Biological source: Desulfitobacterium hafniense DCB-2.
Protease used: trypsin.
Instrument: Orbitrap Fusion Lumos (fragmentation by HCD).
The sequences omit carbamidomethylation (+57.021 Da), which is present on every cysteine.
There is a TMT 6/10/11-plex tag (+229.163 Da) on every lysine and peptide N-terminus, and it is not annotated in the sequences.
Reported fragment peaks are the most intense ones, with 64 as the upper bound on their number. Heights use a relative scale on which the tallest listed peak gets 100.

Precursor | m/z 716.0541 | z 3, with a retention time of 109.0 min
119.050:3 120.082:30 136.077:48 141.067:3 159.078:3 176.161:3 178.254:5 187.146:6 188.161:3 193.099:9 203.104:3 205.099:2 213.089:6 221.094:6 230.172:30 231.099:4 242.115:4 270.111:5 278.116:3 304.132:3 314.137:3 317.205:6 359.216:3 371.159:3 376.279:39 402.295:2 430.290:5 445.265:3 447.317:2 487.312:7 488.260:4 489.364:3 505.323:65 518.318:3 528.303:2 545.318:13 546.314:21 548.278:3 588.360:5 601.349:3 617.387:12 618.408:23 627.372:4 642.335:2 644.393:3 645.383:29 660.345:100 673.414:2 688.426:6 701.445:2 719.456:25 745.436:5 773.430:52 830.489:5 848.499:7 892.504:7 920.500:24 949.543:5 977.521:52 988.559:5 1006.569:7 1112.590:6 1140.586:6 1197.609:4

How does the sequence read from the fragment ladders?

The precursor at m/z 716.0541 with charge 3+ has a neutral mass of 2145.140 Da.

For the y series, read from the C-terminus and start from water plus a proton (19.018):
y1 376.279: +357.261 = K(+229.16)
y2 505.323: +129.044 = E
y3 618.408: +113.085 = L/I
y4 719.456: +101.048 = T
y5 848.499: +129.043 = E
y6 949.543: +101.044 = T
y7 1006.569: +57.026 = G
Remainder from the last y ion to MH+: 1139.58 = residues not identified by this step

b ions in order from the N-terminus, measured from a proton (1.007):
b1 317.205: +316.198 = S with the terminal +229.16
b2 430.290: +113.085 = L/I
b3 545.318: +115.028 = D
b4 660.345: +115.027 = D
b5 773.430: +113.085 = L/I
b6 920.500: +147.070 = F
b7 977.521: +57.021 = G
b8 1140.586: +163.065 = Y
b9 1197.609: +57.023 = G

The peptide that matches is SIDDIFGYGTETIEK, with a calculated mass of 2145.125 Da. Telling L from I takes more than these masses.

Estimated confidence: near certain, 99%
Annotated peaks:
  120.082 F immonium
  136.077 Y immonium
  141.067 internal GT-H2O
  159.078 internal GT
  193.099 internal GY-CO
  203.104 internal TE-CO
  205.099 internal FG
  213.089 internal TE-H2O
  221.094 internal GY
  230.172 tag ion
  231.099 internal TE
  278.116 internal GYG
  317.205 b1
  376.279 y1
  402.295 a2
  430.290 b2
  487.312 y2-H2O
  505.323 y2
  545.318 b3
  618.408 y3
  642.335 b4-H2O
  660.345 b4
  701.445 y4-H2O
  719.456 y4
  745.436 a5
  773.430 b5
  830.489 y5-H2O
  848.499 y5
  892.504 a6
  920.500 b6
  949.543 y6
  977.521 b7
  988.559 y7-H2O
  1006.569 y7
  1112.590 a8
  1140.586 b8
  1197.609 b9